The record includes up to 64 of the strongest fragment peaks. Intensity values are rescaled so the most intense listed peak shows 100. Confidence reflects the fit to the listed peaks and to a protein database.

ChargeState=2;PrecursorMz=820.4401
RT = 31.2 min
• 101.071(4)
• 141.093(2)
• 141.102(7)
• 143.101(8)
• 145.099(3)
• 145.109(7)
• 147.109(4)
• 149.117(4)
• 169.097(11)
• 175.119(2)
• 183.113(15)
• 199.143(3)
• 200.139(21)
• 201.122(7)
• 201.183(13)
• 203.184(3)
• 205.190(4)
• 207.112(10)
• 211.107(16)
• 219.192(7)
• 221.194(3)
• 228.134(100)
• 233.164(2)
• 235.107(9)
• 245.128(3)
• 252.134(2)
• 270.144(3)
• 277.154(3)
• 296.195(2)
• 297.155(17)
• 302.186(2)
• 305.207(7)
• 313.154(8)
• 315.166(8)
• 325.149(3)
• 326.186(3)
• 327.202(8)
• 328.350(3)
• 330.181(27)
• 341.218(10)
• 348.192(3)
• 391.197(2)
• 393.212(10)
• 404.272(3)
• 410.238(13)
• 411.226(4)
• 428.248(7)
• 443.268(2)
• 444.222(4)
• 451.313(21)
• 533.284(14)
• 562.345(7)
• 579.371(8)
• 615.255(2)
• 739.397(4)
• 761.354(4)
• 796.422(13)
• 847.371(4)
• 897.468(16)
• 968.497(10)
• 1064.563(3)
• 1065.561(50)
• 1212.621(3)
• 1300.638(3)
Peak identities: 101.071 is imm Q | 141.102 is PA-CO internal | 169.097 is PA internal | 183.113 is IS-H2O internal | 200.139 is a2+ | 201.122 is IS internal | 207.112 is SF-CO internal | 211.107 is b2-NH3+ | 228.134 is b2+ | 235.107 is SF internal | 245.128 is FP internal | 252.134 is PAT-H2O internal | 270.144 is PAT internal | 297.155 is NIS-H2O internal | 305.207 is tag ion | 315.166 is NIS internal | 341.218 is b3+ | 410.238 is b4-H2O+ | 411.226 is b4-NH3+ | 428.248 is b4+ | 451.313 is y1+ | 533.284 is y7++ | 562.345 is y2-NH3+ | 579.371 is y2+ | 739.397 is y3+ | 796.422 is y4+ | 897.468 is y5+ | 968.497 is y6+ | 1065.561 is y7+ | 1212.621 is y8+
Candidate: LNISFPATGC[+57.0215]QK[+304.2054]
Estimated confidence: 99%
Other contenders: none close
Share of listed intensity explained: 72%
Precursor neutral mass: 1638.866 Da
Order not fixed by the main ion series: L1-N2

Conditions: The peptides result from digestion with trypsin. The peptides were measured on Q Exactive.